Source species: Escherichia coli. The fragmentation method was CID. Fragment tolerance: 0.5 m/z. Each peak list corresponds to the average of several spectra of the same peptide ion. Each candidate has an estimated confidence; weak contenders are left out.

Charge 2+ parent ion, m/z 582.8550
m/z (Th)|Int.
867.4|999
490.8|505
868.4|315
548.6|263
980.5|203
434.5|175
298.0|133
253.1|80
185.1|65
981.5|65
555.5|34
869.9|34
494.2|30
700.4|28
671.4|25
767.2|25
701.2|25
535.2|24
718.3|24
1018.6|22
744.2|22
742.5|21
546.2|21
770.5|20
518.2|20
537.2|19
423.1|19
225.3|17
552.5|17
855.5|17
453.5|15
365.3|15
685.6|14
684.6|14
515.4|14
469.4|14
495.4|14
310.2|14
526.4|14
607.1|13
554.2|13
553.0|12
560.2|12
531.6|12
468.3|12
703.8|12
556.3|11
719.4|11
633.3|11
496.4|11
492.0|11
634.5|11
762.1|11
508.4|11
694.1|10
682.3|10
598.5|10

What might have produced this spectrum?
ALLPYLALYK (99%)

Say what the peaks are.
867.4,y7
490.8,y8^2
868.4,y7 iso1
980.5,y8
434.5,y7^2
298.0,b3
185.1,b2
981.5,y8 iso1
494.2,y4
671.4,b6
1018.6,b9
742.5,b7
770.5,y6

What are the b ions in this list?
b2, b3, b6, b7 and b9.

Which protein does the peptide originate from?
Glutathione/L-cysteine transport system ATP-binding/permease protein CydC (cydC, P23886), residues 3 to 12.

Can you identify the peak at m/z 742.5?
m/z 742.5 is identified as b7, representing the first 7 residues (ALLPYLA), charge 1+.

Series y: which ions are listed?
y4, y6, y7 and y8.